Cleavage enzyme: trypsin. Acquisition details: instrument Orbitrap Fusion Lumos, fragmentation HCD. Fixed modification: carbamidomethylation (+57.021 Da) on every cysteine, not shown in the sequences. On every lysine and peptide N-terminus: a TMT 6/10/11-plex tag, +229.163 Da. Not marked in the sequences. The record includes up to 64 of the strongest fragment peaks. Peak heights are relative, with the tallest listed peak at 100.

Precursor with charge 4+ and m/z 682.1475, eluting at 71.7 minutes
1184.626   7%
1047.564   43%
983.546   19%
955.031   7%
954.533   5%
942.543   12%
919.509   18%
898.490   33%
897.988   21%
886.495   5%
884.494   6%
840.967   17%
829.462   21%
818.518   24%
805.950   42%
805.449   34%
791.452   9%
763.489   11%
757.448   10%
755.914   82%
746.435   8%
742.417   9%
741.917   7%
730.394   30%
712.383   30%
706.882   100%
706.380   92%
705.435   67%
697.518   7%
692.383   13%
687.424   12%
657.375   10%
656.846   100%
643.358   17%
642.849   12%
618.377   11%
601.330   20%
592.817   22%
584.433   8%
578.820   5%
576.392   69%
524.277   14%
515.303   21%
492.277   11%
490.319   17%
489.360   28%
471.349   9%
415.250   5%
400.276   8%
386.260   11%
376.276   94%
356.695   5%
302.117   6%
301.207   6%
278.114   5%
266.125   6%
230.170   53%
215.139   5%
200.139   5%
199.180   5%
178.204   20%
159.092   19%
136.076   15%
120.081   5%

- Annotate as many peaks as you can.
  376.276 is y1 +K, 489.360 is y2 +I, 576.392 is y3 +S, 705.435 is y4 +E, 818.518 is y5 +L, 415.250 is b2 +NA, 657.375 is b4 +LE, 919.509 is b6 +VY, 1047.564 is b7 +Q, 1184.626 is b8 +H, 592.817 is b8^2, 656.846 is b9^2 +Q, 706.380 is b10^2 +V, 755.914 is b11^2 +V, 805.449 is b12^2 +V, 840.967 is b13^2 +A, 897.988 is b14^2 +N, 954.533 is b15^2 +I, 471.349 is y2-18, 687.424 is y4-18, 266.125 is internal QH, 136.076 is Imm-Y, 230.170 is whole tag, 706.882 is b10^2+i, 805.950 is b12^2+i, 898.490 is b14^2+i, 955.031 is b15^2+i

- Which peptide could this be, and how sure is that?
  1. NALEVYQHQVVVANILESIK [very high]